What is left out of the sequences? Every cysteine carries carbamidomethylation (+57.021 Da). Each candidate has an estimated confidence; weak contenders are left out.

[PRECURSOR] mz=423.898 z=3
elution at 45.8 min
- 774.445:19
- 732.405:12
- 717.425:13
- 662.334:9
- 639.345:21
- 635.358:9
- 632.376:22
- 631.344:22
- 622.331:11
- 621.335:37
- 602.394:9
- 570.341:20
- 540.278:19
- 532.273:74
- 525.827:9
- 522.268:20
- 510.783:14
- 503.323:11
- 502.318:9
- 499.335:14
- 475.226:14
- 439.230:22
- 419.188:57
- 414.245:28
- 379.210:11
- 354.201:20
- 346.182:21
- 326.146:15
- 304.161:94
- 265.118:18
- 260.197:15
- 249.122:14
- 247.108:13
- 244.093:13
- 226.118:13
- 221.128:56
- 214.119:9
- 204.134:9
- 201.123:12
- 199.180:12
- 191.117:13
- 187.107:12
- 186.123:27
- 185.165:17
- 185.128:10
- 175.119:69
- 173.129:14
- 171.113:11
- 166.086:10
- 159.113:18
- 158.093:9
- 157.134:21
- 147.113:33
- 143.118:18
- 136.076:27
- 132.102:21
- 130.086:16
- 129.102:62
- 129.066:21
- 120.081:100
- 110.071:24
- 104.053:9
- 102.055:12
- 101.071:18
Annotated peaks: 102.055: immonium E, 110.071: immonium H, 158.093: y1-NH3, 175.119: y1, 304.161: y2, 326.146: b3, 419.188: y3, 439.230: b4, 522.268: b5-H2O, 532.273: y4, 540.278: b5, 621.335: b6-H2O, 631.344: y5, 639.345: b6
Top candidate: TSHITVVLDER - very high
Calculated monoisotopic mass: 1268.6725 Da
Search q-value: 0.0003
Measured neutral mass: 1268.672 Da

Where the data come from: Protein digestion was performed with trypsin.